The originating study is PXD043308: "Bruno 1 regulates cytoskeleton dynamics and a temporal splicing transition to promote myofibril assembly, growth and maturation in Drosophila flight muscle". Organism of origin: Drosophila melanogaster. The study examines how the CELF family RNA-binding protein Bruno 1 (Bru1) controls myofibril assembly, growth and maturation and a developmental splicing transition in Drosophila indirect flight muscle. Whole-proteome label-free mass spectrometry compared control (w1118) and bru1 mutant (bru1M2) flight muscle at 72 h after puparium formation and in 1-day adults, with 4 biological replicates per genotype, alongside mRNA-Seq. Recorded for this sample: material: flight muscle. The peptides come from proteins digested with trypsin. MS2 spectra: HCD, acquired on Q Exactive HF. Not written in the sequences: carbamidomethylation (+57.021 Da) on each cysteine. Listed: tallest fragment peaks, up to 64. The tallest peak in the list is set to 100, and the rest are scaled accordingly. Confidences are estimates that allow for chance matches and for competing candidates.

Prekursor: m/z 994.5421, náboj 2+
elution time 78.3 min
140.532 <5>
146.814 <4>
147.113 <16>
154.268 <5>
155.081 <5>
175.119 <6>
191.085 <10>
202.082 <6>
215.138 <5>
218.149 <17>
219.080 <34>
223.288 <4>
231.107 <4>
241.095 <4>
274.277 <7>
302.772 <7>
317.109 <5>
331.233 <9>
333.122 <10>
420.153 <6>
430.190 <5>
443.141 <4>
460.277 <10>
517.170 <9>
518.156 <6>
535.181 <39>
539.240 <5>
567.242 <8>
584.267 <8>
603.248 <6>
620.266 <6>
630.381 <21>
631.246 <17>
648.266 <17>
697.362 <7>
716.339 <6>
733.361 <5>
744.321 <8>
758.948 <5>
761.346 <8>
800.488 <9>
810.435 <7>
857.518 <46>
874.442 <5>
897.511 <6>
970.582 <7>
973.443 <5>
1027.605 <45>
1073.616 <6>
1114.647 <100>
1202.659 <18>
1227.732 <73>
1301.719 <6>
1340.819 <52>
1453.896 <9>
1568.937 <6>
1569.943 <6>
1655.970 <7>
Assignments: {"y1": 147.113, "y2": 218.149, "y3": 331.233, "y4": 460.277, "y6": 630.381, "y8": 800.488, "y9": 857.518, "y10": 970.582, "y11": 1027.605, "y12": 1114.647, "y13": 1227.732, "y14": 1340.819, "y15": 1453.896, "y16": 1568.937, "y17": 1655.970, "b2": 219.080, "b3": 333.122, "b4": 420.153, "b5": 535.181, "b6": 648.266, "b7": 761.346, "b8": 874.442, "b2-CH4SO": 155.081, "b5-H2O": 517.170, "b5-NH3": 518.156, "b6-CH4SO": 584.267, "b6-NH3": 631.246, "b7-NH3": 744.321, "b8-CH4SO": 810.435, "a2": 191.085, "internal-NS": 202.082, "internal-NSD": 317.109, "internal-NSDI": 430.190, "y16 M+1": 1569.943}
Shortlist:
#1 M(+15.99)ANSDILLSGLGGLGLEIAK | 99%
Calculated monoisotopic mass: 1987.0660 Da; Share of listed intensity explained: 81%; Bonds covered: 16 of 19; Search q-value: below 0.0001; Protein: E1 ubiquitin-activating enzyme (Uba1, Q8T0L3); Species: Drosophila melanogaster; Observed mass: 1987.070 Da